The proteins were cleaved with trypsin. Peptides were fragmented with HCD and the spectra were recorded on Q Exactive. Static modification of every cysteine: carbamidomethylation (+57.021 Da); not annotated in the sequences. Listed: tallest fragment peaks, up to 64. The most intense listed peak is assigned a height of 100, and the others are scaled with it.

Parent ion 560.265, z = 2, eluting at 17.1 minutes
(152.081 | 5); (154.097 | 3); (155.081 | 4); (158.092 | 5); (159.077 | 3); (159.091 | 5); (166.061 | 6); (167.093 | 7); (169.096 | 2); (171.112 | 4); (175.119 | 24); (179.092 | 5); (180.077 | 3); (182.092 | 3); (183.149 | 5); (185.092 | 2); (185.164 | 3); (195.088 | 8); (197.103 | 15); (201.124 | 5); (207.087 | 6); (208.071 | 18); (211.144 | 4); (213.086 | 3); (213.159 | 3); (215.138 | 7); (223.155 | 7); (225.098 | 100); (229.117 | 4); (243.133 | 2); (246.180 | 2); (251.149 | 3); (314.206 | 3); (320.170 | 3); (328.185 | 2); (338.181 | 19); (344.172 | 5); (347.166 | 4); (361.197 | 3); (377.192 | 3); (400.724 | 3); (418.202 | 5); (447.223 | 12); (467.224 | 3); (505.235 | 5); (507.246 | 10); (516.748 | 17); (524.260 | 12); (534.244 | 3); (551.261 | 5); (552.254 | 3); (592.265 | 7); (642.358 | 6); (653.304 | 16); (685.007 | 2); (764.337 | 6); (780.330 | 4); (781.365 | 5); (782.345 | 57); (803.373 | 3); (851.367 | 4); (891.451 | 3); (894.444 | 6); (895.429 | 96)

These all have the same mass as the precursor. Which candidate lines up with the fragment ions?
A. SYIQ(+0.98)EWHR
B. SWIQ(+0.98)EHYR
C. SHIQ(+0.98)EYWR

C (SHIQ(+0.98)EYWR). b and y ions matched: 2 for A, 4 for B and 10 for C.

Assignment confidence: 99%
Interpreted peaks:
225.098	b2
895.429	y6
782.345	y5
175.119	y1
338.181	b3
516.748	y7++
653.304	y4
197.103	a2
524.260	y3
223.155	int(HI-CO)
215.138	int(IQ(+0.98)-CO)
207.087	b2-H2O
764.337	y5-H2O
344.172	y2-NH3
551.261	parent-H2O++
159.091	immonium W
158.092	y1-NH3
251.149	int(HI)
361.197	y2
320.170	b3-H2O
467.224	b4
243.133	int(IQ(+0.98))